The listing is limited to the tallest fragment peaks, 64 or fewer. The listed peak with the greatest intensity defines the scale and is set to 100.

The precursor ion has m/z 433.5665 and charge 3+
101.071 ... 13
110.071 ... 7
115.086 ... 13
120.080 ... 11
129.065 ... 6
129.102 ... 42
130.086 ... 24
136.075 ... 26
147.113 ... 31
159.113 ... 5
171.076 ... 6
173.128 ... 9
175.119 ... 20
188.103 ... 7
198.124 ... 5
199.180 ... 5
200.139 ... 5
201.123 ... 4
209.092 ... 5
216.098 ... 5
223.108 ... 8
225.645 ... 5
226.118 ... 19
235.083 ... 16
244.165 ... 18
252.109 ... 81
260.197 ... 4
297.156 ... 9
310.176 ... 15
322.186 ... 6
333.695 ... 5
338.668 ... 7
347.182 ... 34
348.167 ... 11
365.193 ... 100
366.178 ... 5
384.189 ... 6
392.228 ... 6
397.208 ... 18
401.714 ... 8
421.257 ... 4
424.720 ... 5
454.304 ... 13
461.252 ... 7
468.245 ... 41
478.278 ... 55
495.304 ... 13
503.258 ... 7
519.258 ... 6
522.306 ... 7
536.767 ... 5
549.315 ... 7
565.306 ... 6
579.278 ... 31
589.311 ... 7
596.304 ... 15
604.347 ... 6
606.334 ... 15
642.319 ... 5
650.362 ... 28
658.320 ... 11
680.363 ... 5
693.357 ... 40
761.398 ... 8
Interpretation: NHILQPQASYK [99%]
PTMs: none
Formula: C58H91N17O17
Calculated mass: 1297.6779 Da
Precursor mass error: -0.2 ppm
Bond coverage: 9 of 10
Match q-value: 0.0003
Assignments:
147.11 y1
310.18 y2
397.21 y3
468.25 y4
596.30 y5
693.36 y6
347.18 y6++
252.11 b2
365.19 b3
478.28 b4
606.33 b5
129.10 y1-H2O
130.09 y1-NH3
579.28 y5-NH3
338.67 y6-NH3++
235.08 b2-NH3
348.17 b3-NH3
461.25 b4-NH3
589.31 b5-NH3
198.12 int(QP-CO)
226.12 int(QP)
297.16 int(PQA)
384.19 int(PQAS)
101.07 imm(Q)
110.07 imm(H)
136.08 imm(Y)

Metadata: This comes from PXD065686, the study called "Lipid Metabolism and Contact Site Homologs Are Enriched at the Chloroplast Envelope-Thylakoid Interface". Sample source (organism): Lathyrus oleraceus. Proteins were proteolysed with trypsin. The instrument in this experiment was Orbitrap Eclipse.